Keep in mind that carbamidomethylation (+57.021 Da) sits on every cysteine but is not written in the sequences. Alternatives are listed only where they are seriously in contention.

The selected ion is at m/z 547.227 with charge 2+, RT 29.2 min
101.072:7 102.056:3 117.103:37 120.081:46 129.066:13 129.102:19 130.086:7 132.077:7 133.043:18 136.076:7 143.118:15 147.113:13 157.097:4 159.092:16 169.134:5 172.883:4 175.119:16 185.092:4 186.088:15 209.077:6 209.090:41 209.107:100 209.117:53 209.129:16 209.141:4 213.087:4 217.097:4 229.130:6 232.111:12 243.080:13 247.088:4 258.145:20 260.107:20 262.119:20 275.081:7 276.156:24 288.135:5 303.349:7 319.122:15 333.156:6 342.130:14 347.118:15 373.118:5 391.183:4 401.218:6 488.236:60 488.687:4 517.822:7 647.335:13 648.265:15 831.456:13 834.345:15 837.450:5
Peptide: VCWCPDEK
Conf.: confident, 99%
Elemental formula: C46H68N12O15S2 | Calculated mass: 1092.4369 Da | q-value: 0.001 | Measured neutral mass: 1092.439 Da
Ions assigned: 147.113 = y1, 276.156 = y2, 391.183 = y3, 488.236 = y4, 648.265 = y5, 834.345 = y6, 260.107 = b2, 129.102 = y1-H2O, 130.086 = y1-NH3, 258.145 = y2-H2O, 488.687 = y7-H2O++, 232.111 = a2, 342.130 = internal PDE, 373.118 = internal CPD, 102.056 = Imm-E, 133.043 = Imm-C(cam), 159.092 = Imm-W

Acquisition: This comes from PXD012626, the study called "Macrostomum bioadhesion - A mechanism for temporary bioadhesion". Origin (species): Macrostomum lignano. Sample conditions: strain: DV1; material: tail tissue; extract: deglycosylated. The digest was prepared with trypsin. Spectra were recorded on Q Exactive using HCD fragmentation.